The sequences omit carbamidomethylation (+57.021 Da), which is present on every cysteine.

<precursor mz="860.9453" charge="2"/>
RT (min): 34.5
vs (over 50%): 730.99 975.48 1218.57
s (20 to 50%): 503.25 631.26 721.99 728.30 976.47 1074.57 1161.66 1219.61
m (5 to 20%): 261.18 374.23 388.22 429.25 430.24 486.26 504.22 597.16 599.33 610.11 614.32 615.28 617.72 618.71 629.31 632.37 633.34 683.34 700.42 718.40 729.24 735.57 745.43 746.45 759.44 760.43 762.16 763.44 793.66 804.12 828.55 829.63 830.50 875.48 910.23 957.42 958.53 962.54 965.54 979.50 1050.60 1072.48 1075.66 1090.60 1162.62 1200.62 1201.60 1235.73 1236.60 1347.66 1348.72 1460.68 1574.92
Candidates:
* IFLEGSVESQQDLQK, 99%
Elemental formula: C75H121N19O27 | Calculated monoisotopic mass: 1719.8679 Da | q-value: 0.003 | Stretches of unproven order: I1-F2, Q11-D12, L13-Q14
Ion assignments: 261.18 (b2); 374.23 (b3); 388.22 (y3); 503.25 (y4 or b4); 614.32 (y5-NH3); 629.31 (b6-H2O); 631.26 (y5); 632.37 (y5+i); 718.40 (a7); 721.99 (y13-H2O^2); 728.30 (b7-H2O); 729.24 (b7-H2O+i); 730.99 (y13^2); 746.45 (b7); 759.44 (y6); 760.43 (y6+i); 875.48 (b8); 957.42 (y8-H2O); 962.54 (b9); 975.48 (y8); 976.47 (y8+i); 1072.48 (b10-H2O); 1074.57 (y9); 1075.66 (y9+i); 1090.60 (b10); 1161.66 (y10); 1162.62 (y10+i); 1200.62 (b11-H2O or y11-H2O); 1218.57 (y11); 1219.61 (y11+i); 1347.66 (y12); 1348.72 (y12+i); 1460.68 (y13); 1574.92 (b14)

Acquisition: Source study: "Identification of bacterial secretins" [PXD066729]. Experimental condition: organism: Myxococcus xanthus; strain: DK1622; material: cell envelope. The proteins underwent trypsin digestion. Peptides were fragmented with CID and the spectra were recorded on LTQ Orbitrap Elite. MS2 resolution: low (0.5 m/z tolerance).